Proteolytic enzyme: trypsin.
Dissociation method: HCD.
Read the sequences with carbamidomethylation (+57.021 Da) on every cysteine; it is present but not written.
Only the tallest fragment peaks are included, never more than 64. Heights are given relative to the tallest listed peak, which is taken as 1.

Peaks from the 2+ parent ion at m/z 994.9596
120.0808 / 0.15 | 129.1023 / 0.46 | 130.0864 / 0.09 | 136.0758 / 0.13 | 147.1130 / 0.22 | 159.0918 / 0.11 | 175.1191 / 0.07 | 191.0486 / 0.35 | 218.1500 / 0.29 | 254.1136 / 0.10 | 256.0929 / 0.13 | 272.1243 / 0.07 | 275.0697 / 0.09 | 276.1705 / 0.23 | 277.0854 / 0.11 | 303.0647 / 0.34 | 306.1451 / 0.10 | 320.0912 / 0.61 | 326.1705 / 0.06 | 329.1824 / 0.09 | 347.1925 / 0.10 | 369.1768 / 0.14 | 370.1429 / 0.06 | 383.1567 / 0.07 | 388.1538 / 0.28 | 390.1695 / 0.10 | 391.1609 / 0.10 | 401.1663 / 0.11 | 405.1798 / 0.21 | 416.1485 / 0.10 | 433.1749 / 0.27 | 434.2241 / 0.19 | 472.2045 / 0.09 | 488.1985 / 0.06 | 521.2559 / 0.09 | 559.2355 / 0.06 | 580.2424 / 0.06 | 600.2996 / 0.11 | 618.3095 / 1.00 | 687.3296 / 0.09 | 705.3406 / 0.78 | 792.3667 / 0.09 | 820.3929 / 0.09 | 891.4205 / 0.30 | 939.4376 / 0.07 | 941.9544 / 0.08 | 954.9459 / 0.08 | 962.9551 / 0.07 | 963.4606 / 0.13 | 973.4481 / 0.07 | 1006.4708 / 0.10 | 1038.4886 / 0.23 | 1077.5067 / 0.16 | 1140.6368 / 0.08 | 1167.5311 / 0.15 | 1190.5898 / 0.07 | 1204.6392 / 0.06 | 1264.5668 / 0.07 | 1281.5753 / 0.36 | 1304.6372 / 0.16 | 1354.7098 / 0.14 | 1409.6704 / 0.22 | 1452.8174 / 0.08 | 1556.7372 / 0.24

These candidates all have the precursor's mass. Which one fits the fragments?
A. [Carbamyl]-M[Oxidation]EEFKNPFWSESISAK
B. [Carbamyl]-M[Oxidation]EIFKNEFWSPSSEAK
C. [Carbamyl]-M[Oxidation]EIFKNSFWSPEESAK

B, peptide [Carbamyl]-M[Oxidation]EIFKNEFWSPSSEAK. b and y ions matched: 4 for A, 17 for B and 12 for C.

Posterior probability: 99%
Annotated peaks:
* 120.0808 = imm. F
* 129.1023 = y_1-H2O
* 130.0864 = y_1-NH3
* 147.1130 = y_1
* 159.0918 = imm. W
* 191.0486 = b_1
* 218.1500 = y_2
* 254.1136 = int SPS-H2O
* 256.0929 = b_2-CH4SO
* 272.1243 = int SPS
* 276.1705 = int FK
* 320.0912 = b_2
* 329.1824 = y_3-H2O
* 347.1925 = y_3
* 369.1768 = b_3-CH4SO
* 391.1609 = int NEF
* 401.1663 = int PSSE
* 405.1798 = a_3
* 433.1749 = b_3
* 434.2241 = y_4
* 472.2045 = int PSSEA
* 521.2559 = y_5
* 580.2424 = b_4
* 600.2996 = y_6-H2O
* 618.3095 = y_6
* 687.3296 = y_7-H2O
* 705.3406 = y_7
* 891.4205 = y_8
* 962.9551 = p-CH4SO++
* 963.4606 = p-CH4SO++ iso1
* 1038.4886 = y_9
* 1167.5311 = y_10
* 1281.5753 = y_11
* 1409.6704 = y_12
* 1556.7372 = y_13